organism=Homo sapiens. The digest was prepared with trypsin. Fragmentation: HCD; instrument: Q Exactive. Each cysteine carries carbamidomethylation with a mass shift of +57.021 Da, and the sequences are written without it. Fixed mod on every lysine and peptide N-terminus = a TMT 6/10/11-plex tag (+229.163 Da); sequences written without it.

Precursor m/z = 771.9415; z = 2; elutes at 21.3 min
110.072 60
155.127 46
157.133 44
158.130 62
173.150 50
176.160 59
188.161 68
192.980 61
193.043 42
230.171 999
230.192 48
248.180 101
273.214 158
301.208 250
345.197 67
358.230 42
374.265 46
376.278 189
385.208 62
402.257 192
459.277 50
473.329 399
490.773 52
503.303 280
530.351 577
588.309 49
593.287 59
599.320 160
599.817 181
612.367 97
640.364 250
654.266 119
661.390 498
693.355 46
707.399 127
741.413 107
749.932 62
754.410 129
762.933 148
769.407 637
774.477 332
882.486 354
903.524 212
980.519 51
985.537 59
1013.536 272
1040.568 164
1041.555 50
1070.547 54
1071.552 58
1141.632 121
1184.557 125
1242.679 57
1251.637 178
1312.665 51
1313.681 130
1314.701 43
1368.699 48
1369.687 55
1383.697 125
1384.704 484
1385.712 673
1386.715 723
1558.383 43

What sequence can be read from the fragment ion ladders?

Since the precursor at m/z 771.9415 has charge 2+, its neutral mass is 1541.868 Da.

y ladder, starting at 19.018 for water plus a proton, read from the C-terminus:
y1 376.278: +357.260 = K(+229.16)
y2 473.329: +97.051 = P
y3 530.351: +57.022 = G
y4 661.390: +131.039 = M
y5 774.477: +113.087 = L/I
y6 903.524: +129.047 = E
y7 1040.568: +137.044 = H
y8 1141.632: +101.064 = T
y9 1242.679: +101.047 = T
Difference between MH+ and the last y ion: 300.20 = A with the terminal +229.16

b series from the N-terminal end, starting value H+ (1.007):
b1 301.208: +300.201 = A with the terminal +229.16
b2 402.257: +101.049 = T
b3 503.303: +101.046 = T
b4 640.364: +137.061 = H
b5 769.407: +129.043 = E
b6 882.486: +113.079 = L/I
b7 1013.536: +131.050 = M
b8 1070.547: +57.011 = G
(MH+ - H2O) less the final b ion: 454.32 = tentatively K(+229.16) + P, order unknown

The peptide assignment is ATTHEIMGPK, for which the calculated mass is 1541.864 Da. Caveat: nothing in these steps tells L from I.

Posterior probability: 99%
Assignments: y1+ at 376.28, y2+ at 473.33, y3+ at 530.35, y4+ at 661.39, y5+ at 774.48, y6+ at 903.52, y7+ at 1040.57, y8+ at 1141.63, y9+ at 1242.68, b1+ at 301.21, b2+ at 402.26, b3+ at 503.30, b4+ at 640.36, b5+ at 769.41, b5++ at 385.21, b6+ at 882.49, b7+ at 1013.54, b8+ at 1070.55, a1+ at 273.21, a2+ at 374.27, a4+ at 612.37, a5+ at 741.41, a7+ at 985.54, prec-H2O++ at 762.93, immonium H at 110.07, cleaved tag at 230.17, b8+ isotope at 1071.55